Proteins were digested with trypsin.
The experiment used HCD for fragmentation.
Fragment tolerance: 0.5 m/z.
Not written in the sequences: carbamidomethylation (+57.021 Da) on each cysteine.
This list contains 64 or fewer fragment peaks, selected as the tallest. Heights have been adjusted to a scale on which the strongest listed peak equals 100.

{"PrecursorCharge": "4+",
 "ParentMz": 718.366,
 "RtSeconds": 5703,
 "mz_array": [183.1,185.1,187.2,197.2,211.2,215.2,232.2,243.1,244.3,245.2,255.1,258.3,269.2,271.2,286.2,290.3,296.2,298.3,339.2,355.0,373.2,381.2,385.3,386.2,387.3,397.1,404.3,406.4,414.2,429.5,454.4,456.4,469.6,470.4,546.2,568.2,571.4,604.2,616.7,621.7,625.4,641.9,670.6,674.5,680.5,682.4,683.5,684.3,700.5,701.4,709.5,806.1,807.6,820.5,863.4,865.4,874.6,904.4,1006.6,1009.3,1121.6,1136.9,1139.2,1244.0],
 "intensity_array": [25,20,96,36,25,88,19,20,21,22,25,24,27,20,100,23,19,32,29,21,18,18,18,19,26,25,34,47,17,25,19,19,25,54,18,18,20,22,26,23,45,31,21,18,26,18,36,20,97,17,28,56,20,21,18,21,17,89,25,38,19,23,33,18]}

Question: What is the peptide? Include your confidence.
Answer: TLAVPLSGDPLPVVTGAFEAQHEHGDGR [99%]

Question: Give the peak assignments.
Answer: [(187.2, "a2"), (197.2, "b2-18"), (215.2, "b2"), (232.2, "y2"), (258.3, "a3"), (271.2, "y5^2+"), (286.2, "b3"), (385.3, "b4"), (386.2, "y4-18"), (387.3, "y4-17"), (404.3, "y4"), (641.9, "y11^2+"), (670.6, "y6"), (680.5, "b14^2+"), (682.4, "b7"), (806.1, "y15^2+"), (807.6, "y7"), (904.4, "y17^2+"), (1006.6, "y9"), (1009.3, "y19^2+"), (1244.0, "y24^2+")]

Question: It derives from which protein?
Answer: Phosphosugar isomerase (DR_1852, Q9RTB3), residues 217 to 244.

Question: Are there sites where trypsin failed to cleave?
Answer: No missed sites.

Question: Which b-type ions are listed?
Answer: b2, b3, b4, b7 and b14.